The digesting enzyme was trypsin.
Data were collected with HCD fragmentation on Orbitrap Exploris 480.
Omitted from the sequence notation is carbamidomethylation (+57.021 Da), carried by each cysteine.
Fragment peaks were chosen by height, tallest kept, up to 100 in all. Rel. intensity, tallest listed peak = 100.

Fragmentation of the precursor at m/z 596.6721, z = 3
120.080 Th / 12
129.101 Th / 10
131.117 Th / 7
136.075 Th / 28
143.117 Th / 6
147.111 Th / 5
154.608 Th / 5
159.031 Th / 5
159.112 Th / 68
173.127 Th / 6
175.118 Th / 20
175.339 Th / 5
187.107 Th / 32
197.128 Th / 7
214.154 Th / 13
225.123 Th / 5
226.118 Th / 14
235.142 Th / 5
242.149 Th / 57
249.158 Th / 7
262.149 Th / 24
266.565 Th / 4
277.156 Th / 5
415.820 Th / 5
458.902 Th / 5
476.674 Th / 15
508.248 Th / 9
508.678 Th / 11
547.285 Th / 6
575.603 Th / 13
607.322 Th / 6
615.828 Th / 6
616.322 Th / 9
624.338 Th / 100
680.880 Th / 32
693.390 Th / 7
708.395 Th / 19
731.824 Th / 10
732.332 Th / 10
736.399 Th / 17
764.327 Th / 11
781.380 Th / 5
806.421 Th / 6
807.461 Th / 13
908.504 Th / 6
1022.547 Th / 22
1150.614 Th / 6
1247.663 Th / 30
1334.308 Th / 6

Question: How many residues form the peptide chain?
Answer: It has 15 residues.

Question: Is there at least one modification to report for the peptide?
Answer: Nope.

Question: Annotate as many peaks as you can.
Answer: y(1) +R = 175.12, y(5) = 708.40, y(6) +V = 807.46, y(7) +T = 908.50, y(8) +N = 1022.55, y(9) +Q = 1150.61, y(10) +P = 1247.66, y(10)++ = 624.34, y(11)++ +L = 680.88, b(2) +SV = 187.11, y(3)-NH3++ = 225.12, y(10)-NH3++ = 615.83, y(12)-NH3++ = 736.40, a(2) = 159.11, internal LQ-CO = 214.15, internal PQ = 226.12, internal LQ = 242.15, Imm-Y = 136.08

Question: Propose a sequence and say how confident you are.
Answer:
1. SVLQLPQNTVLEYKR (confident)